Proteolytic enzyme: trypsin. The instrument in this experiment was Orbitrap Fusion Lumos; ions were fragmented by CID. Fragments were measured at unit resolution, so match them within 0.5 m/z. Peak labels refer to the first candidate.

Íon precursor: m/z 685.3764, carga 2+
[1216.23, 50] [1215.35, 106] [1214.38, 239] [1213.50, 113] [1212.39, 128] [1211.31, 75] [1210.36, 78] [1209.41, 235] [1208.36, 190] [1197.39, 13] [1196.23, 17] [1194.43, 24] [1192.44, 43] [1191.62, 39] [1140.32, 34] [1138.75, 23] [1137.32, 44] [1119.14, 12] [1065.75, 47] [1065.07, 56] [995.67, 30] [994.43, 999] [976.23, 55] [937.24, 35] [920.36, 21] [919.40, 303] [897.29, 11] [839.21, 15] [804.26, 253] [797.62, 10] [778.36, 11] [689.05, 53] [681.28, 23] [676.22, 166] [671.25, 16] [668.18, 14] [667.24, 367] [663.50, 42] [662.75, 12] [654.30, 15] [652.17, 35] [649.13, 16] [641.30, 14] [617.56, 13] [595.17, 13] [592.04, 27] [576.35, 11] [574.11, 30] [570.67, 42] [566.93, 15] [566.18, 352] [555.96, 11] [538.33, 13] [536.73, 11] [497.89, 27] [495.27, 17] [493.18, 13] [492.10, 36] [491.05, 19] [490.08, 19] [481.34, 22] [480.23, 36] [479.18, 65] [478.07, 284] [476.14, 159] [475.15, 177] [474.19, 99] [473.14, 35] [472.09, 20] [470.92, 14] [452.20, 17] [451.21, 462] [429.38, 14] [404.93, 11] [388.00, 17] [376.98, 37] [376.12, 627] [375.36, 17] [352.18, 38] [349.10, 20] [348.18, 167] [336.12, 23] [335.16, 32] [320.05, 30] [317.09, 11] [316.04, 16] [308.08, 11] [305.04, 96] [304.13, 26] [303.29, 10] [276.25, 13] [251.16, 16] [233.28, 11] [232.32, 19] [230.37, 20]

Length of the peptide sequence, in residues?
Residue count: 7.

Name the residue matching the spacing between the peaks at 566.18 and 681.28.
It works out to 115.10, which fits aspartate (D) (residue mass 115.03).

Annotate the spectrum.
m/z 451.21: y1 +K(tmtpro)
m/z 566.18: y2 +D
m/z 681.28: y3 +D
m/z 994.43: y6 +PTD
m/z 497.89: y6++
m/z 376.12: b1 +(tmtpro)-A
m/z 473.14: b2 +P
m/z 574.11: b3 +T
m/z 804.26: b5 +DD
m/z 919.40: b6 +D
m/z 348.18: a1
m/z 676.22: p-H2O++
m/z 376.98: b1 isotope
m/z 452.20: y1 isotope
m/z 920.36: b6 isotope

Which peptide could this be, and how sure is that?
(tmtpro)-APTDDDK(tmtpro)
Estimated probability: 99%